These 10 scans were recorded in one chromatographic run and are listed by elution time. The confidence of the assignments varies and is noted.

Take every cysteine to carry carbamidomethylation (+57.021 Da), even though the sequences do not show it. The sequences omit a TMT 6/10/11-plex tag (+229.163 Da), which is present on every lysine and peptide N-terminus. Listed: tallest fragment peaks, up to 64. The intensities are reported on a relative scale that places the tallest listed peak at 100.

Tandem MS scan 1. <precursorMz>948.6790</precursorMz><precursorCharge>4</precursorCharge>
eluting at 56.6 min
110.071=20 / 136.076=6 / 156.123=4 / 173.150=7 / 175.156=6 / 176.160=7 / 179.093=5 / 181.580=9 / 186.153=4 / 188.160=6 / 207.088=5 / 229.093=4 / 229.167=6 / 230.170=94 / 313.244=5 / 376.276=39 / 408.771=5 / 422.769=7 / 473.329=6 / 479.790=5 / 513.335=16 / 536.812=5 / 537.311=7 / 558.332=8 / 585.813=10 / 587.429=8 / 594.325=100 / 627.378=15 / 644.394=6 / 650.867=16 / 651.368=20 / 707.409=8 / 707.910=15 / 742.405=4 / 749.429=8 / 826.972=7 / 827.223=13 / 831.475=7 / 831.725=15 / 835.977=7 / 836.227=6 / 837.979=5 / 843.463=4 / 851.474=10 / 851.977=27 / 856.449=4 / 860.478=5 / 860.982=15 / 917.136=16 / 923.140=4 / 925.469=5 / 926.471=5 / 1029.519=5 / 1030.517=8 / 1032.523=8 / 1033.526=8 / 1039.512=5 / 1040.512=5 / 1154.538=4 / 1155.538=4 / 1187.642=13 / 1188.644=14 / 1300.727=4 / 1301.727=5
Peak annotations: y1 = 376.28; y2 = 513.34; y3 = 627.38; y4 = 742.41; y5 = 856.45; b1 = 587.43; b3^2 = 422.77; b4^2 = 479.79; b5^2 = 536.81; b6 = 1187.64; b6^2 = 594.33; b7 = 1300.73; b7^2 = 650.87; b8^2 = 707.41; y6-H3PO4 = 925.47; y7-H3PO4 = 1039.51; y8-H3PO4 = 1154.54; b6-NH3^2 = 585.81; internal-NN = 229.09; imm(H) = 110.07; imm(Y) = 136.08; tag ion = 230.17; b7^2 13C = 651.37; y6-H3PO4 13C = 926.47; y7-H3PO4 13C = 1040.51; y8-H3PO4 13C = 1155.54; b6 13C = 1188.64; b7 13C = 1301.73
Rank 1: KQENNDILTTNNNDY(ph)SHDNS(ph)NDNHK
How sure: unlikely
Runners-up: KQENNDILTTNNNDYS(ph)HDNS(ph)NDNHK (unlikely); KQENNDILTT(ph)NNNDYSHDNS(ph)NDNHK (unlikely); KQENNDILT(ph)TNNNDYSHDNS(ph)NDNHK (unlikely)
Same sequence; the site is what is uncertain.
Protein's organism: Plasmodium falciparum; Neutral mass: 3790.687 Da

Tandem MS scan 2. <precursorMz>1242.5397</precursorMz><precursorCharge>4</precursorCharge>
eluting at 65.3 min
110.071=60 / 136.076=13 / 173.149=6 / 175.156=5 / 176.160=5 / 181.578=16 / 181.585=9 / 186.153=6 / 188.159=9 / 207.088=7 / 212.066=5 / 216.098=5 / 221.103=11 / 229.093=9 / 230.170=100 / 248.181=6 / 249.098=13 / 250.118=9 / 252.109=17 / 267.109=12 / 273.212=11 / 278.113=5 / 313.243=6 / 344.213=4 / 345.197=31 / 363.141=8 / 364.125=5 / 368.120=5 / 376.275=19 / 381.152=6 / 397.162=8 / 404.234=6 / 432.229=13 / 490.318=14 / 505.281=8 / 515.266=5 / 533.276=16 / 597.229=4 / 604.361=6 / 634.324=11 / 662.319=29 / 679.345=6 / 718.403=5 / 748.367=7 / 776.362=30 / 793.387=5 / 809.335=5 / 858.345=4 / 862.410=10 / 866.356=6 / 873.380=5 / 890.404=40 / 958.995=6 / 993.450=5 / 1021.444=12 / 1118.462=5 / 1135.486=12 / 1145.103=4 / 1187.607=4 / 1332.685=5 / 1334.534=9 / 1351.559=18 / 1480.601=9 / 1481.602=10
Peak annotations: y1 = 376.28; y2 = 490.32; y3 = 604.36; y4 = 718.40; b1 = 345.20; b2 = 432.23; b3 = 533.28; b4 = 662.32; b5 = 776.36; b6 = 890.40; b7 = 1021.44; b8 = 1135.49; b10 = 1351.56; b11 = 1480.60; b12^2 = 809.34; b13^2 = 866.36; b3-H2O = 515.27; b6-NH3 = 873.38; b8-NH3 = 1118.46; b10-NH3 = 1334.53; a2 = 404.23; a3 = 505.28; a4 = 634.32; a5 = 748.37; a6 = 862.41; a7 = 993.45; internal-NT = 216.10; internal-NN = 229.09; internal-EH-H2O = 249.10; internal-NY-CO = 250.12; internal-HN = 252.11; internal-EH = 267.11; internal-NY = 278.11; internal-EHN-H2O = 363.14; internal-EHN = 381.15; imm(H) = 110.07; imm(Y) = 136.08; tag ion = 230.17; b11 13C = 1481.60
Rank 1: DSTENNMNTDEHNYYNNGNISSNDLENNIQT(ph)NNRNNNK
How sure: unlikely
Runners-up: DSTENNMNTDEHNYYNNGNIS(ph)SNDLENNIQTNNRNNNK (unlikely); DSTENNMNTDEHNYYNNGNISS(ph)NDLENNIQTNNRNNNK (unlikely); DSTENNMNTDEHNY(ph)YNNGNISSNDLENNIQTNNRNNNK (unlikely)
Same sequence; the site is what is uncertain.
Protein's organism: Plasmodium falciparum; Neutral mass: 4966.130 Da

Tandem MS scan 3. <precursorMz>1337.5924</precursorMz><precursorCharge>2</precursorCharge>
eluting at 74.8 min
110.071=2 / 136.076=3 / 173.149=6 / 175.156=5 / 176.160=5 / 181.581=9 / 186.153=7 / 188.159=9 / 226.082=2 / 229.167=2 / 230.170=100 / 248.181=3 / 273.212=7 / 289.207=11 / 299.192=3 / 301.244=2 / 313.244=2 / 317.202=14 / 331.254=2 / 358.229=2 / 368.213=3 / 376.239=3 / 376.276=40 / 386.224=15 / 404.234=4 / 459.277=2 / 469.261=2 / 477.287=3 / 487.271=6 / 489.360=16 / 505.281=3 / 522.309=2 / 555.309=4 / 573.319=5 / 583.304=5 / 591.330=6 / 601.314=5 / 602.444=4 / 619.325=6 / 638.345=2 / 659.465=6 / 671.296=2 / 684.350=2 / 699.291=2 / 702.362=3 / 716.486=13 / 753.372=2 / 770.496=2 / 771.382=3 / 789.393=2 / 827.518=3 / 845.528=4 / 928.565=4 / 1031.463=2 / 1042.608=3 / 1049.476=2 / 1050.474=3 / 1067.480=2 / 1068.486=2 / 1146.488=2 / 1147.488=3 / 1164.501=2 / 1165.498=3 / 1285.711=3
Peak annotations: y1 = 376.28; y2 = 489.36; y3 = 602.44; y4 = 659.47; y5 = 716.49; y6 = 845.53; b1 = 317.20; b2 = 404.23; b3 = 505.28; b4 = 619.33; y6-H2O = 827.52; y7-CH4SO = 928.57; y8-CH4SO = 1042.61; b2-H2O = 386.22; b3-H2O = 487.27; b4-H2O = 601.31; b5-CH4SO = 702.36; a1 = 289.21; a2 = 376.24; a3 = 477.29; a4 = 591.33; imm(Y) = 136.08; tag ion = 230.17
Rank 1: SSTNM(ox)S(ph)YDDNQNM(ox)EGGLLK
How sure: possible
Runners-up: SSTNM(ox)SY(ph)DDNQNM(ox)EGGLLK (possible); SST(ph)NM(ox)SYDDNQNM(ox)EGGLLK (unlikely)
Same sequence; the site is what is uncertain.
Protein's organism: Plasmodium falciparum; Neutral mass: 2673.170 Da

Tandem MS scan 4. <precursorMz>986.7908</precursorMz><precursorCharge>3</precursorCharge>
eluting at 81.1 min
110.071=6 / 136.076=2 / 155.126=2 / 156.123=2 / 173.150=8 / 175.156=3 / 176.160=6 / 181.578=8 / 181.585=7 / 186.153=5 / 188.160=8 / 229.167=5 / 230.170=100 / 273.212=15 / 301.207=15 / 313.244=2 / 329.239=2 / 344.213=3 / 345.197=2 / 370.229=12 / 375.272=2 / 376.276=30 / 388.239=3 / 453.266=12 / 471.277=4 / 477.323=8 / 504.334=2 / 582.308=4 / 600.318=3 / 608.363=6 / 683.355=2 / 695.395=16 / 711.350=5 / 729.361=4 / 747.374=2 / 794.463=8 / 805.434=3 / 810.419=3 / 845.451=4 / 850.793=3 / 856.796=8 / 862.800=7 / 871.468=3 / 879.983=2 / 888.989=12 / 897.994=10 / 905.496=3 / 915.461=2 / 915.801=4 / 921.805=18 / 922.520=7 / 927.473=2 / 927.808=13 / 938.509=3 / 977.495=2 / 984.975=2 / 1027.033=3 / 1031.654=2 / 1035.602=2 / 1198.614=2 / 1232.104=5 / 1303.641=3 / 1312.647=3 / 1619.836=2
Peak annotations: y1 = 376.28; y2 = 477.32; y3 = 608.36; y4 = 695.40; y5 = 794.46; y6 = 922.52; y7 = 1035.60; b1 = 301.21; b2 = 388.24; y6-NH3 = 905.50; b2-H2O = 370.23; b3-H3PO4 = 471.28; b4-H3PO4 = 600.32; b5-H3PO4 = 729.36; b7-H3PO4 = 915.46; a1 = 273.21; tag ion = 230.17
Rank 1: AST(ph)EEVSQERS(ph)ENSIQVSMTK
How sure: unlikely
Runners-up: ASTEEVS(ph)QERS(ph)ENSIQVSMTK (unlikely); AST(ph)EEVSQERSENS(ph)IQVSMTK (unlikely); ASTEEVS(ph)QERSENS(ph)IQVSMTK (unlikely)
Same sequence; the site is what is uncertain.
Neutral mass: 2957.351 Da

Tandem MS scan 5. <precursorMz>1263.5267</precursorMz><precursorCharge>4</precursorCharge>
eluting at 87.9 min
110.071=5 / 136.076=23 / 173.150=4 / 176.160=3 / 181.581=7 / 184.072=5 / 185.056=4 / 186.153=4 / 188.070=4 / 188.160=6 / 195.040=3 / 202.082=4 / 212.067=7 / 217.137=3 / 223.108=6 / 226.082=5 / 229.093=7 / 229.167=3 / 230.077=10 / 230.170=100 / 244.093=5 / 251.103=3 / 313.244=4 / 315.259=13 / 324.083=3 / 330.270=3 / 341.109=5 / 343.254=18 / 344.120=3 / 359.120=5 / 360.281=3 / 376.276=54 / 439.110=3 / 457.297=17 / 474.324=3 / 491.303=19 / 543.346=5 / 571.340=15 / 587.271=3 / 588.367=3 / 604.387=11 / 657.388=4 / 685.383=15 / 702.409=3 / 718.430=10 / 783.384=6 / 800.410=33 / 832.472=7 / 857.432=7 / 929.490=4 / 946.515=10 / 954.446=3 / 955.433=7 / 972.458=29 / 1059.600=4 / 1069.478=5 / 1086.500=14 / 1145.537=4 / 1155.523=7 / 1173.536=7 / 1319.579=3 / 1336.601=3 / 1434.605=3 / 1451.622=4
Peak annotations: y1 = 376.28; y2 = 491.30; y3 = 604.39; y4 = 718.43; y5 = 832.47; y6 = 946.52; y7 = 1059.60; b1 = 343.25; b2 = 457.30; b3 = 571.34; b4 = 685.38; b5 = 800.41; b6 = 857.43; b7 = 972.46; b8 = 1086.50; b9 = 1173.54; b10 = 1336.60; b11 = 1451.62; y6-NH3 = 929.49; b5-NH3 = 783.38; b7-H2O = 954.45; b7-NH3 = 955.43; b8-NH3 = 1069.48; b9-H2O = 1155.52; b10-NH3 = 1319.58; b11-NH3 = 1434.61; a1 = 315.26; a3 = 543.35; a4 = 657.39; a9 = 1145.54; internal-NS-H2O = 184.07; internal-NS = 202.08; internal-SY-CO = 223.11; internal-NE-H2O = 226.08; internal-NN = 229.09; internal-ND = 230.08; internal-NE = 244.09; internal-SY = 251.10; internal-DNE-H2O = 341.11; internal-NND = 344.12; internal-DNE = 359.12; imm(H) = 110.07; imm(Y) = 136.08; tag ion = 230.17
Rank 1: LNNNDGDNSYDNENDMINNDYNERHS(ph)GNNS(ph)YINNNLDK
How sure: unlikely
Runners-up: LNNNDGDNSYDNENDMINNDY(ph)NERHS(ph)GNNSYINNNLDK (unlikely); LNNNDGDNSYDNENDMINNDY(ph)NERHSGNNS(ph)YINNNLDK (unlikely); LNNNDGDNSYDNENDMINNDYNERHS(ph)GNNSY(ph)INNNLDK (unlikely)
Same sequence; the site is what is uncertain.
Neutral mass: 5050.078 Da

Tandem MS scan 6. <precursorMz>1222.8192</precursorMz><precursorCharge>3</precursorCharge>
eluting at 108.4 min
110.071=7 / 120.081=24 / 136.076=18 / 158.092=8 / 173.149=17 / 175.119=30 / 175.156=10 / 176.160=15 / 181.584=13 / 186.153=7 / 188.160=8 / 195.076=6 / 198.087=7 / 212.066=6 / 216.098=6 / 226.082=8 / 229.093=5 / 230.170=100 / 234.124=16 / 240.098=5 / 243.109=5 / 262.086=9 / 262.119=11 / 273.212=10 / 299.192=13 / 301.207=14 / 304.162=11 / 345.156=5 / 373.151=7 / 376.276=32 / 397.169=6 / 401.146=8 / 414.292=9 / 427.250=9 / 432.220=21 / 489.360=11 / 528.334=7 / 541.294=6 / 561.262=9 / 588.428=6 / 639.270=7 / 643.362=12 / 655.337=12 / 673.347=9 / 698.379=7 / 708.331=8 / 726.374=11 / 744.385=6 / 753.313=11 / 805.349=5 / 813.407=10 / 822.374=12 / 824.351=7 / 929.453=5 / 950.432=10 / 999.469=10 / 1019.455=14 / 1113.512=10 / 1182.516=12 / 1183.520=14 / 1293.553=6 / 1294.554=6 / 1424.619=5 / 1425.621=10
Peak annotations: y1 = 175.12; y2 = 304.16; y3 = 432.22; y4 = 561.26; y5 = 708.33; y6 = 822.37; y8 = 950.43; b1 = 397.17; b3 = 639.27; b4 = 753.31; b5 = 824.35; y1-NH3 = 158.09; y6-NH3 = 805.35; y9-H3PO4 = 1019.46; y10-H3PO4 = 1182.52; y12-H3PO4 = 1424.62; b2-H3PO4 = 427.25; b3-H3PO4 = 541.29; b4-H3PO4 = 655.34; b5-H3PO4 = 726.37; b6-H3PO4 = 813.41; b8-H3PO4 = 999.47; b9-H3PO4 = 1113.51; internal-ASG-H2O = 198.09; internal-ASG = 216.10; internal-GAN = 243.11; imm(F) = 120.08; imm(Y) = 136.08; tag ion = 230.17; y10-H3PO4 13C = 1183.52
Rank 1: S(ph)QNNASGENFSQM(ox)NFYNQYS(ph)GANFEQER
How sure: confident
Runners-up: none close
Matched intensity: 56%; Protein's organism: Plasmodium falciparum; Neutral mass: 3665.436 Da

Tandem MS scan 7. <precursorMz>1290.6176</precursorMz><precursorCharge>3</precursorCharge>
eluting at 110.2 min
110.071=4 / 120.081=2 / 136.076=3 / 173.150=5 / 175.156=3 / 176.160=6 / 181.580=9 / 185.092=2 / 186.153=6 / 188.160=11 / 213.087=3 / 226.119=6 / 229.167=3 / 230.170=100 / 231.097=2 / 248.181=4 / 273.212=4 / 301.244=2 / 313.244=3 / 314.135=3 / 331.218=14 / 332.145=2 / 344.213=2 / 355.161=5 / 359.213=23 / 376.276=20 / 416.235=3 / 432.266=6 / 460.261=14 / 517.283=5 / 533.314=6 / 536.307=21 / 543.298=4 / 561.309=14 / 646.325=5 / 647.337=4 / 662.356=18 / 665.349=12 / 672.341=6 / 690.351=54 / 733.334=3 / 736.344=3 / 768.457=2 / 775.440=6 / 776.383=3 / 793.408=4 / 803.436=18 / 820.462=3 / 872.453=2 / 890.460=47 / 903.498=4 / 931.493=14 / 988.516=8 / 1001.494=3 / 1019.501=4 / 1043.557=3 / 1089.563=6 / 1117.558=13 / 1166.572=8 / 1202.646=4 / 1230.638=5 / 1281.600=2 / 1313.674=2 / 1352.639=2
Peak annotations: y1 = 376.28; y2 = 536.31; y3 = 665.35; y4 = 793.41; y5 = 890.46; y6 = 1019.50; y7 = 1166.57; y8 = 1281.60; y9 = 1352.64; b1 = 359.21; b2 = 460.26; b3 = 561.31; b4 = 690.35; b5 = 803.44; b6 = 931.49; b7 = 988.52; b8 = 1117.56; b9 = 1230.64; y3-H2O = 647.34; y4-NH3 = 776.38; y5-H2O = 872.45; y6-H2O = 1001.49; b3-H2O = 543.30; b4-H2O = 672.34; b10-CH4SO = 1313.67; b16-H3PO4^2 = 1089.56; a1 = 331.22; a2 = 432.27; a3 = 533.31; a4 = 662.36; a5 = 775.44; a6 = 903.50; a9 = 1202.65; internal-TE-H2O = 213.09; internal-PQ = 226.12; internal-TE = 231.10; internal-TTE-H2O = 314.14; internal-TTE = 332.15; internal-EPQ = 355.16; imm(F) = 120.08; tag ion = 230.17
Rank 1: ETTEIQGEIM(ox)GETKSS(ph)IEADFEPQECK
How sure: possible
Runners-up: ETTEIQGEIM(ox)GETKS(ph)SIEADFEPQECK (unlikely); ETTEIQGEIM(ox)GET(ph)KSSIEADFEPQECK (unlikely)
Same sequence; the site is what is uncertain.
Protein's organism: Plasmodium falciparum; Neutral mass: 3868.831 Da

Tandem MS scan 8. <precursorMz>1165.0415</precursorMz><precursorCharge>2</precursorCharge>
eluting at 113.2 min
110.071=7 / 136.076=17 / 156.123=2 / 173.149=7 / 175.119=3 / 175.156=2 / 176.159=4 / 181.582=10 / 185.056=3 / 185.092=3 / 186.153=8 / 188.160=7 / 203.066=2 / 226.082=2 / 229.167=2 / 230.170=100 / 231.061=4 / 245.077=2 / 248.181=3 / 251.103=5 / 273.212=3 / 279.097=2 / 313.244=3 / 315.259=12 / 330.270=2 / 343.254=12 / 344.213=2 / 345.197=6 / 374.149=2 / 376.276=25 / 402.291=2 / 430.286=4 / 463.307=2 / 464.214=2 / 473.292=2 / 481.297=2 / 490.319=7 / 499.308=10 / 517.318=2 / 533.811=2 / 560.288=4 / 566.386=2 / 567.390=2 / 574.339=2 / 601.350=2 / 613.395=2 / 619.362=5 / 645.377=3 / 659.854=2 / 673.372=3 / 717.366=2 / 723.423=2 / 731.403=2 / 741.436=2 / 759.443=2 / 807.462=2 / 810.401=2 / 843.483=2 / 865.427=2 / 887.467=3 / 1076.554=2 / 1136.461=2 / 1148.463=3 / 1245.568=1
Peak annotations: y1 = 376.28; y2 = 490.32; y3 = 619.36; y5 = 865.43; b1 = 343.25; b2 = 430.29; b3 = 517.32; b5 = 759.44; y2-NH3 = 473.29; y3-H2O = 601.35; y4-NH3 = 717.37; b3-H2O = 499.31; b5-H2O = 741.44; a1 = 315.26; a2 = 402.29; imm(Y) = 136.08; tag ion = 230.17
Rank 1: ISSIEM(ox)VS(ph)YEMDENK
How sure: possible
Runners-up: ISSIEM(ox)VSY(ph)EMDENK (possible)
Same sequence; the site is what is uncertain.
Protein's organism: Plasmodium falciparum; Neutral mass: 2328.068 Da

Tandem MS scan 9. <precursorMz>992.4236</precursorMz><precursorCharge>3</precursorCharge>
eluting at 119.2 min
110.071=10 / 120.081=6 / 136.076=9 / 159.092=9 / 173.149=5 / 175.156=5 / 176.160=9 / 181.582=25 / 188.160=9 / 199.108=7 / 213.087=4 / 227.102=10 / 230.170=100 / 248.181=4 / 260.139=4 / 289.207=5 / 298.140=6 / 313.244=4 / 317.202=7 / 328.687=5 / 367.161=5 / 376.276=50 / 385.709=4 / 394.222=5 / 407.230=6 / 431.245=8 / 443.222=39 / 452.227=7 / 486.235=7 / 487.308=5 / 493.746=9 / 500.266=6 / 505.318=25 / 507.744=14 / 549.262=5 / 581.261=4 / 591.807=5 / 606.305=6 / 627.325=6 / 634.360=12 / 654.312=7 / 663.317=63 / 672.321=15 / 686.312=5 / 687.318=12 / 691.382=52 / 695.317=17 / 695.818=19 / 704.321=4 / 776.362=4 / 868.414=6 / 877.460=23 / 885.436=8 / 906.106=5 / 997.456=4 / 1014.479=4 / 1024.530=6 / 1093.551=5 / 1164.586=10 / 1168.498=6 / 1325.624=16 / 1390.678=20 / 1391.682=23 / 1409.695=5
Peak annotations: y1 = 376.28; y2 = 505.32; y3 = 634.36; y4 = 691.38; y5 = 877.46; y6 = 1024.53; b1 = 317.20; b2 = 431.25; y2-H2O = 487.31; y7-H3PO4 = 1093.55; y8-H3PO4 = 1164.59; y10-H3PO4 = 1390.68; b3-H3PO4 = 500.27; b4-H3PO4^2 = 328.69; b5-H3PO4^2 = 385.71; b6-H3PO4 = 885.44; b6-H3PO4^2 = 443.22; b7-H3PO4 = 1014.48; b7-H3PO4^2 = 507.74; b8-H3PO4^2 = 581.26; b10-H3PO4^2 = 695.32; a1 = 289.21; internal-PE-CO = 199.11; internal-DP = 213.09; internal-PE = 227.10; internal-PEA = 298.14; imm(F) = 120.08; imm(W) = 159.09; tag ion = 230.17; b10-H3PO4^2 13C = 695.82; y10-H3PO4 13C = 1391.68
Rank 1: SNS(ph)RNDEM(ox)LDPEAS(ph)FWGEEK
How sure: confident
Runners-up: none close
Matched intensity: 63%; Protein's organism: Plasmodium falciparum; Neutral mass: 2974.249 Da

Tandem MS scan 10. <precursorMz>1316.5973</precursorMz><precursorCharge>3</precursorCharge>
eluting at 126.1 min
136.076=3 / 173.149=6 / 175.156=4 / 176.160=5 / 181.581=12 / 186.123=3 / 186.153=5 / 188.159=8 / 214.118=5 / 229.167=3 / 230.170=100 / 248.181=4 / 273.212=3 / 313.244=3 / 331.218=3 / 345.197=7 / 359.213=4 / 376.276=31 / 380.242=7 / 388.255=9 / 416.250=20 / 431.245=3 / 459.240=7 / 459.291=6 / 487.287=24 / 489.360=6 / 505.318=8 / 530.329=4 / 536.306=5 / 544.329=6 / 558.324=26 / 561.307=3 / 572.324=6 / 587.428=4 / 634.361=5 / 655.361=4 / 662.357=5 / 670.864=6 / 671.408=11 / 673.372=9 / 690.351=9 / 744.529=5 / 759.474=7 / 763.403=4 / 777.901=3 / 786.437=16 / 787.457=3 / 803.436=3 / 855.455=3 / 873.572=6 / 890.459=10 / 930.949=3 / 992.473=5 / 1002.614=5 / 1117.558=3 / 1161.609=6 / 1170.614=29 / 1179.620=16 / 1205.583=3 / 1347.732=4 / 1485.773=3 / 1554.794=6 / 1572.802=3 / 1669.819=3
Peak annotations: y1 = 376.28; y2 = 505.32; y3 = 634.36; y4 = 763.40; y6 = 992.47; y8 = 1205.58; b1 = 587.43; b3 = 759.47; b3^2 = 380.24; imm(Y) = 136.08; tag ion = 230.17
Rank 1: KGDNTS(ph)LS(ph)DMEEEYVNVNVNVNDEEEK
How sure: unlikely
Runners-up: KGDNT(ph)SLS(ph)DMEEEYVNVNVNVNDEEEK (unlikely); KGDNTSLS(ph)DMEEEY(ph)VNVNVNVNDEEEK (unlikely); KGDNT(ph)S(ph)LSDMEEEYVNVNVNVNDEEEK (unlikely)
Same sequence; the site is what is uncertain.
Neutral mass: 3946.770 Da

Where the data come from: The sample was obtained from Plasmodium falciparum 3D7. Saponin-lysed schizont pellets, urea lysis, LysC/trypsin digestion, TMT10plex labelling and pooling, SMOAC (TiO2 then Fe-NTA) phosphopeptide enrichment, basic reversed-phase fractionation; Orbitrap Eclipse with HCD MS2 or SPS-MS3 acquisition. Sample conditions: strain: 3D7 DiCre PP7-HA:loxP; material: schizonts (saponin-lysed parasite pellet); medium: RPMI 1640 with Albumax II in human erythrocytes; extract: SMOAC phosphopeptide enrichment, basic reversed-phase fractionation; tmt channels: vehicle (DMSO) vs rapamycin-induced PP7 disruption, 5 each; fraction: fraction 4. Protease for the digest: trypsin. Acquired on Orbitrap Eclipse with HCD.